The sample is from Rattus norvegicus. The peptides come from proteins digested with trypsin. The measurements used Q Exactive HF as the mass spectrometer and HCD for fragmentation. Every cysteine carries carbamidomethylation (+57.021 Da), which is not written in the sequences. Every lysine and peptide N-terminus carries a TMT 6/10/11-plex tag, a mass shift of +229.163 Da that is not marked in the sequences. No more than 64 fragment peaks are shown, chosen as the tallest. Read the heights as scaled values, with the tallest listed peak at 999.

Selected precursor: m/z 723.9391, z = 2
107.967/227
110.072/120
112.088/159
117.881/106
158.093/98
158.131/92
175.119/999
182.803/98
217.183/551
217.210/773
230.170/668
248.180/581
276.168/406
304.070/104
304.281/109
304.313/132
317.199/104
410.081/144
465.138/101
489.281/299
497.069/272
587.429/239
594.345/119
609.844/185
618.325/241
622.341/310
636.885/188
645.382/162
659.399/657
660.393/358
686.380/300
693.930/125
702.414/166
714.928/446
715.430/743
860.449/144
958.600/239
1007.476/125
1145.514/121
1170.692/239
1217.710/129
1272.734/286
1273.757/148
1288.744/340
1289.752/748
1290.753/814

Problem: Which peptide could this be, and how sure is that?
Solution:
1) KLEEATAAR [98%]

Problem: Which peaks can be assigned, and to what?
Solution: [(175.119, "y1"), (317.199, "y3"), (489.281, "y5"), (618.325, "y6"), (860.449, "y8"), (587.429, "b1"), (958.600, "b4"), (636.885, "b8++"), (158.093, "y1-NH3"), (714.928, "precursor-H2O++"), (715.430, "precursor-NH3++"), (112.088, "immonium R-NH3"), (230.170, "tag ion")]

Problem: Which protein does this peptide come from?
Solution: Macoilin (Maco1, Q4V7D3), residues 482 to 490.

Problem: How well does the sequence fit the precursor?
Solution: The m/z calculates to 723.9377, so the error is +2.0 ppm.

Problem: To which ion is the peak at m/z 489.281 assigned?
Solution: The ion observed at m/z 489.281 is y5. It represents the last 5 residues (ATAAR), charge 1+.